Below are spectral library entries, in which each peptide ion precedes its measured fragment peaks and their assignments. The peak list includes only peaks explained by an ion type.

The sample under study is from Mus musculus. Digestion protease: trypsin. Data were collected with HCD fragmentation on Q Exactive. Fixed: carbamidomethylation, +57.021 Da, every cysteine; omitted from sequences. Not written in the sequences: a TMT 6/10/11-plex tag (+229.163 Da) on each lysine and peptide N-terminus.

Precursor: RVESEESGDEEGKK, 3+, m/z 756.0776
230.17   100 (cleaved tag)
376.28   27 (y1)
386.27   18 (b1)
395.78   40 (y3^2)
460.30   33 (y4^2)
515.82   16 (y5-18^2)
524.82   76 (y5^2)
609.79   24 (b9^2)
614.38   24 (b3)
654.37   21 (y8^2)
750.40   42 (precursor-17^3)
940.98   18 (y13^2)
1046.54   29 (b7)
1218.58   44 (b9)
Estimated confidence: very strong, 99%